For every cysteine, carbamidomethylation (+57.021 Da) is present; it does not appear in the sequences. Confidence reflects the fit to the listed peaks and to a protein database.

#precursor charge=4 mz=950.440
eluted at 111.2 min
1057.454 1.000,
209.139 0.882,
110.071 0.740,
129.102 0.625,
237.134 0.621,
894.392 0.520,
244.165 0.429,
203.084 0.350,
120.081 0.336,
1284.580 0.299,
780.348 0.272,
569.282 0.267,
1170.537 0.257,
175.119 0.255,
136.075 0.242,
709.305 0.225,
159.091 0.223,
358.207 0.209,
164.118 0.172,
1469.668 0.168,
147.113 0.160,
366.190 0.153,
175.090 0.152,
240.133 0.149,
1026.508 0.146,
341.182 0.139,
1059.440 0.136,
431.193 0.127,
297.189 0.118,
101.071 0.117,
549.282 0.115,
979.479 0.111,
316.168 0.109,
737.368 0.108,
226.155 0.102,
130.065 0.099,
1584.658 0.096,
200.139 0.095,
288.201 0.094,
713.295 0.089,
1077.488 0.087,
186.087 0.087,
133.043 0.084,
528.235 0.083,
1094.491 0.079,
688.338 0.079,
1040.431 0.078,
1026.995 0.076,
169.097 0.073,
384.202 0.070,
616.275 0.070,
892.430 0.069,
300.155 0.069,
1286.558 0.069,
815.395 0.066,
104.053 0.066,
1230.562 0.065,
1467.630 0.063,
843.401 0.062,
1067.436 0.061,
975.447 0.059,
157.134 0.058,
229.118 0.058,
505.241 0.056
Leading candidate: HVFGQPAKADQCYEDVRVSQ[+0.9840]TTWDSGFCAVNPK
Probability: 0.65
Other possibilities: HVFGQPAKADQCYEDVRVSQTTWDSGFCAVNPK picked at isotope +1, 0.15; HVFGQPAKADQ[+0.9840]CYEDVRVSQTTWDSGFCAVNPK, 0.10
Observed mass: 3797.731 Da
Assignments (top candidate): a2 (209.139), H immonium (110.071), y1-H2O (129.102), b2 (237.134), y2 (244.165), F immonium (120.081), b5 (569.282), Y immonium (136.075), W immonium (159.091), y3 (358.207), y1 (147.113), b3-H2O (366.190), y3-NH3 (341.182), int(PAK) (297.189), Q immonium (101.071), y9 (979.479), b7 (737.368), y2-H2O (226.155), int(AK) (200.139), y28(3+) (1077.488), int(GQ) (186.087), C(cam) immonium (133.043), y10 (1094.491), y6 (688.338), y18(2+) (1026.995), int(PA) (169.097), b3 (384.202), y8 (892.430), y21(2+) (1230.562), y25(2+) (1467.630)

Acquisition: The specimen is from Homo sapiens. Sample details: material: peripheral blood mononuclear cells; treatment: inflammatory stimulation plus dexamethasone; extract: nuclear proteins; method: Q Exactive LC-MS/MS. The proteins underwent trypsin digestion. Note that fragmentation was by HCD.